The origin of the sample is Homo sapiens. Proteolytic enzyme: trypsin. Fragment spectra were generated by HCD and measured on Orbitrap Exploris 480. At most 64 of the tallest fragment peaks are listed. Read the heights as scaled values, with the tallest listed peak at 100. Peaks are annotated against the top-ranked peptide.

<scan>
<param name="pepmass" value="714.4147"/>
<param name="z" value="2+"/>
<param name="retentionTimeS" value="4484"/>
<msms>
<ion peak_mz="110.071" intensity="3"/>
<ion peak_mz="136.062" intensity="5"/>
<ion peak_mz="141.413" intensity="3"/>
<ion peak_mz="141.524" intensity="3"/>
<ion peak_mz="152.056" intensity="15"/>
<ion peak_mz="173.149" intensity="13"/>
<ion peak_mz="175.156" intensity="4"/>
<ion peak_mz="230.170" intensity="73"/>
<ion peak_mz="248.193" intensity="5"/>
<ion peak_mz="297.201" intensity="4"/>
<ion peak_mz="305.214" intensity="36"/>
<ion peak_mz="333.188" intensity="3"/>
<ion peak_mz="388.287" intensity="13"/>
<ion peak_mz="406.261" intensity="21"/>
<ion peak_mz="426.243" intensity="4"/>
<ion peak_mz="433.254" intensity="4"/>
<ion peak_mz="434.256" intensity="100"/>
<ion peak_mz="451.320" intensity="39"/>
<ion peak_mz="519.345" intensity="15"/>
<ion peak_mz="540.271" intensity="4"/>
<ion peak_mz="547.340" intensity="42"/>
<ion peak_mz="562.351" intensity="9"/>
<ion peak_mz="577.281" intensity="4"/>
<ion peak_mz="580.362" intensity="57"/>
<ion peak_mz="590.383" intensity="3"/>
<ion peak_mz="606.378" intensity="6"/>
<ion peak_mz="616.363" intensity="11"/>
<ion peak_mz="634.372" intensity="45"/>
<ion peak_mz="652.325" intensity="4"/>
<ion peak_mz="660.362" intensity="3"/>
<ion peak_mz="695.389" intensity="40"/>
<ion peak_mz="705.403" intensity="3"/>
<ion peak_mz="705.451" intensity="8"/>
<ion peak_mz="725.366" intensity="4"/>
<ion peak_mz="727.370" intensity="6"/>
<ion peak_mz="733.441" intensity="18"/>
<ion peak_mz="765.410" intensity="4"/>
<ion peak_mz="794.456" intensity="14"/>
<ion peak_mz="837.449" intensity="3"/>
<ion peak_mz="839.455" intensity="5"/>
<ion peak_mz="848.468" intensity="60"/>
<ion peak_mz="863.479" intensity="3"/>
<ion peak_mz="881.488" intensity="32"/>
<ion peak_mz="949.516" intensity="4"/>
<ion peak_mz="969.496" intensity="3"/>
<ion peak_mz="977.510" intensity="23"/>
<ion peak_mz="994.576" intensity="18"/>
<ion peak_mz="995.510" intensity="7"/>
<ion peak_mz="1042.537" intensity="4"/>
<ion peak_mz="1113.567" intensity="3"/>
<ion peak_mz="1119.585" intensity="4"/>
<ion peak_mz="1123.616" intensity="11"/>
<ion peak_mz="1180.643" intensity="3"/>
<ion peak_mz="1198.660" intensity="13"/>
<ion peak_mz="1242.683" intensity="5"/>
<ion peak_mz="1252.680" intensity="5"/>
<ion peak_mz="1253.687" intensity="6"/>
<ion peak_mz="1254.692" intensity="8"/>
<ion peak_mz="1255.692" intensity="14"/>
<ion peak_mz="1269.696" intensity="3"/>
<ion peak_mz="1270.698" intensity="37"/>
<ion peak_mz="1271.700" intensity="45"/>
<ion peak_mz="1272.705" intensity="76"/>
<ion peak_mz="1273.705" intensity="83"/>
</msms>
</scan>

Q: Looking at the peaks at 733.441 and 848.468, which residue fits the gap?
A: The peaks are 115.027 apart, matching aspartate (D) with residue mass 115.027.

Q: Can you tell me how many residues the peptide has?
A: Its length is 7 residues.

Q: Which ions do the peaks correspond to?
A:
mz,ion
451.320,y1 +K[TMTpro]
580.362,y2 +E
695.389,y3 +D
794.456,y4 +V
881.488,y5 +S
994.576,y6 +I
434.256,b1 +[TMTpro]-E
547.340,b2 +I
634.372,b3 +S
733.441,b4 +V
848.468,b5 +D
977.510,b6 +E
562.351,y2-H2O
863.479,y5-H2O
616.363,b3-H2O
406.261,a1
519.345,a2
606.378,a3
949.516,a6
705.403,parent-H2O 2+
305.214,whole tag

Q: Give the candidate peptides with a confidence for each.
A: [TMTpro]-EISVDEK[TMTpro]
Confidence in the match: 99%
Alternatives: -

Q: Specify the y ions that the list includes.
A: y1, y2, y3, y4, y5 and y6.

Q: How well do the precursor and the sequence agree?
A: The calculated m/z equals 714.4155; accordingly, the error equals -1.1 ppm.